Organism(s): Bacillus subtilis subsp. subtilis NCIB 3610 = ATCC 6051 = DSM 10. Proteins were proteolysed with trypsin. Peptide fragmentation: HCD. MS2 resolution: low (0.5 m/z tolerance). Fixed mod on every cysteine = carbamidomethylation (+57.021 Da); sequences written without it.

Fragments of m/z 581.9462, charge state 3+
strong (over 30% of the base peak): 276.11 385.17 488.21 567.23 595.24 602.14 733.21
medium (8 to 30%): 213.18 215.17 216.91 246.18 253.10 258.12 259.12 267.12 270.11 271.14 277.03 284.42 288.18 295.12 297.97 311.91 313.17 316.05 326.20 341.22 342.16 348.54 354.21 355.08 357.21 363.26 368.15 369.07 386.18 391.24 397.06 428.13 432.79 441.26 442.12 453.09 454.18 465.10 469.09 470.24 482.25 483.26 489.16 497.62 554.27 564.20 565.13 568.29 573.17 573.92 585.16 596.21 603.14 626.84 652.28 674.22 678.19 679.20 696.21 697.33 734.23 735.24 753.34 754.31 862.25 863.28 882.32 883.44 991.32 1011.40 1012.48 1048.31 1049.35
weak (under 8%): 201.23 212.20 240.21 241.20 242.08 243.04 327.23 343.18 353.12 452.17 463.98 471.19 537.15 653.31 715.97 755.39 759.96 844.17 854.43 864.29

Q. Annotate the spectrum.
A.
488.21,y4
595.24,b5
385.17,b3
276.11,y2
567.23,a5
602.14,y5
733.21,y6
489.16,y4 13C
482.25,b4
882.32,b8
753.34,b7
862.25,y7
596.21,b5 13C
270.11,b2
883.44,b8 13C
1011.40,b9
734.23,y6 13C
253.10,b2-NH3
754.31,b7 13C
1048.31,y9
386.18,b3 13C
391.24,y3
368.15,b3-NH3 or b7-H2O++
585.16,y5-NH3
991.32,y8
465.10,b4-NH3
844.17,y7-H2O

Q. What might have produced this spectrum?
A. LRDPLTGEEMNPDEK [secure, 99%]

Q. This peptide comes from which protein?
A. ATP-dependent protease PrkA (prkA, P39134), residues 508 to 522.

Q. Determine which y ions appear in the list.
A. y2, y3, y4, y5, y6, y7, y8 and y9.

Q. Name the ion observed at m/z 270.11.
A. What appears at m/z 270.11 is b2, namely the first 2 residues (LR), charge 1+.